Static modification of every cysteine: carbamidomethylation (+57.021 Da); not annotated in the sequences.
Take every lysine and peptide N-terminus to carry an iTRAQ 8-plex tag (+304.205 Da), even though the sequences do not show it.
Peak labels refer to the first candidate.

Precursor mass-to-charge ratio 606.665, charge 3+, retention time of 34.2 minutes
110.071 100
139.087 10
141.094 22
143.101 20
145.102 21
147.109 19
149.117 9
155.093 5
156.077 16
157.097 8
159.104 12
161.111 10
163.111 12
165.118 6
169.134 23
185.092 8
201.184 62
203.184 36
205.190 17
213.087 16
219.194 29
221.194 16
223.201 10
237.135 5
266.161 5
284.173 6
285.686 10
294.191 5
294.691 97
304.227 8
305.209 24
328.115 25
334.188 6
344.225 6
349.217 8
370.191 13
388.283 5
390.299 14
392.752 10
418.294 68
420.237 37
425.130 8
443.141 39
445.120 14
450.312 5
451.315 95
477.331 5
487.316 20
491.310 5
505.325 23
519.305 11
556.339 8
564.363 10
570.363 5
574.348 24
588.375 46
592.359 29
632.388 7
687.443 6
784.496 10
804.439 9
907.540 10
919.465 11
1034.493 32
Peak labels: 451.315 [y1 +K]; 588.375 [y2 +H]; 294.691 [y2++]; 687.443 [y3 +V]; 344.225 [y3++]; 784.496 [y4 +P]; 392.752 [y4++]; 418.294 [b1 +L]; 505.325 [b2 +S]; 592.359 [b3 +S]; 804.439 [b5 +PD]; 919.465 [b6 +D]; 1034.493 [b7 +D]; 570.363 [y2-H2O]; 487.316 [b2-H2O]; 574.348 [b3-H2O]; 390.299 [a1]; 477.331 [a2]; 564.363 [a3]; 157.097 [SP-CO internal]; 185.092 [SP internal]; 213.087 [PD internal]; 237.135 [VH internal]; 328.115 [PDD internal]; 334.188 [PVH internal]; 443.141 [PDDD internal]; 110.071 [imm H]; 305.209 [cleaved tag]
First choice: LSSPDDDPVHK 99%
Mods: only the fixed ones
Molecular formula: C65[13C]14H128N20[15N]2O26
Calculated monoisotopic mass: 1816.9781 Da
Share of listed intensity explained: 59%
Backbone bonds with an ion: 9 of 10
Source protein: dipeptidyl-peptidase IV (Dpp8, A6J5D8)
Position in protein: 596-606

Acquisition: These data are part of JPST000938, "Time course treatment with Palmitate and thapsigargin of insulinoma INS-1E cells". In terms of species, the sample is from Rattus rattus. Experimental condition: material: INS-1E insulinoma cells; strain: INS-1E. Digested with trypsin. Which instrument and fragmentation? LTQ Orbitrap Velos and HCD.